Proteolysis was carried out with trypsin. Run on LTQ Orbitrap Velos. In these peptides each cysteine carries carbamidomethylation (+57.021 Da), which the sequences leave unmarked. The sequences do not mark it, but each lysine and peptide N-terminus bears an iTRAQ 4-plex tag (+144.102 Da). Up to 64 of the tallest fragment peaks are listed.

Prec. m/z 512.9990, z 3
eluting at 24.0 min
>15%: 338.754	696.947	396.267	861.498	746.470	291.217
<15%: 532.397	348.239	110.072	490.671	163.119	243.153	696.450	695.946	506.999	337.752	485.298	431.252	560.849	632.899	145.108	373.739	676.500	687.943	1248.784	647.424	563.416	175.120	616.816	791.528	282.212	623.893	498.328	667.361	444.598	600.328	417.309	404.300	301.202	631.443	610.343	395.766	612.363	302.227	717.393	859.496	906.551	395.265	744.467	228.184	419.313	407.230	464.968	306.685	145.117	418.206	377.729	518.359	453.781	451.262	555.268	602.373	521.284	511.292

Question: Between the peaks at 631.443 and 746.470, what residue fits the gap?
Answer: Observed 115.027, residue mass 115.027, matched to aspartate (D).

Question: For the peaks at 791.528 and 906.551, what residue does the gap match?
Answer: The residue matching the gap of 115.023 is aspartate (D), residue mass 115.027.

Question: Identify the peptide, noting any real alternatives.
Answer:
#1 KTIDDLKK [0.99]

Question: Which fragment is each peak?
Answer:
145.108 intact tag
282.212 y2++
291.217 y1
338.754 y3++
373.739 b4++
396.267 y4++
417.309 b1
431.252 b5++
453.781 y5++
506.999 prec-H2O+++
518.359 b2
560.849 y7++
563.416 y2
623.893 b7++
631.443 b3
676.500 y3
746.470 b4
791.528 y4
861.498 b5
906.551 y5

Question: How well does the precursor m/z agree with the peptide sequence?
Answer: Using the theoretical m/z of 512.9984, one obtains an error of +1.2 ppm.

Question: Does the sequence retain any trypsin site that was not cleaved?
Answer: The enzyme failed to cut after K1 and K7, giving a count of 2.